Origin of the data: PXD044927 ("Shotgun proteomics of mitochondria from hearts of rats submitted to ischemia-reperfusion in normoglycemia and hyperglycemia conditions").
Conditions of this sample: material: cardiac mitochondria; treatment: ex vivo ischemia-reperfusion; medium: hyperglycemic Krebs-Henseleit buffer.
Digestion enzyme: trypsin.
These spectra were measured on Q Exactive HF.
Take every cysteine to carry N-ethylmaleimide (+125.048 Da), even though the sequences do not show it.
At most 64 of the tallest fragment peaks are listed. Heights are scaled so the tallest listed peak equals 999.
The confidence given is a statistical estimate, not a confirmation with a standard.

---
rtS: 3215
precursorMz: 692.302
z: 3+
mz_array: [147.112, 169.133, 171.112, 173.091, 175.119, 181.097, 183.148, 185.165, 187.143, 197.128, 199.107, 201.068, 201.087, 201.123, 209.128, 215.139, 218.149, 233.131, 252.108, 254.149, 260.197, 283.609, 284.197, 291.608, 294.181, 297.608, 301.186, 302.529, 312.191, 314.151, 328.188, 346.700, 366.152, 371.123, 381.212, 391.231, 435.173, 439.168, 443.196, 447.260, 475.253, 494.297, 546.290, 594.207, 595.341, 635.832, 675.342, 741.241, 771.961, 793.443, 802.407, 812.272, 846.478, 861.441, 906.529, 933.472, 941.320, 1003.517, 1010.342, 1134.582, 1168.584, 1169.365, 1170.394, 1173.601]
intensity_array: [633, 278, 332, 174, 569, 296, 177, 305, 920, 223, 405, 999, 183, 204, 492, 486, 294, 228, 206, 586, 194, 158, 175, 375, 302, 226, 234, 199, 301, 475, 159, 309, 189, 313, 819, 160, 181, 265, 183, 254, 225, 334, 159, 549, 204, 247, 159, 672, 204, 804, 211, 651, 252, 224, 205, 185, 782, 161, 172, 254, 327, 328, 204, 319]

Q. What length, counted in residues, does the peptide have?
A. Length: 16 residues.

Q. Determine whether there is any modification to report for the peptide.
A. Yes. Modification entry: oxidation on M5.

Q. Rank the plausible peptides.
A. HNNCM(+15.99)AECLTPTIYAK - high

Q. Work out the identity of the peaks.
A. 147.112 is y1 | 201.123 is y2-NH3 | 218.149 is y2 | 252.108 is b2 | 294.181 is int(LTP-H2O) | 297.608 is b4²⁺ | 312.191 is int(LTP) | 346.700 is y6²⁺ | 366.152 is b3 | 371.123 is b5²⁺ | 381.212 is y3 | 443.196 is int(CLT) | 475.253 is int(PTIY) | 494.297 is y4 | 546.290 is int(PTIYA) | 594.207 is b4 | 595.341 is y5 | 741.241 is b5 | 793.443 is y7 | 812.272 is b6 | 906.529 is y8 | 941.320 is b7 | 1134.582 is y9 | 1169.365 is b8

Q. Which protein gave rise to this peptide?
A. Creatine kinase S-type, mitochondrial (Ckmt2, P09605), residues 60 to 75; it is shared, with other genes numbering 1.

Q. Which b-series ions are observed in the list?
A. b2, b3, b4, b5, b6, b7 and b8.

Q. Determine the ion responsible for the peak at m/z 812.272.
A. The annotation at m/z 812.272 is b6, which stands for the first 6 residues (HNNCMA), charge 1+.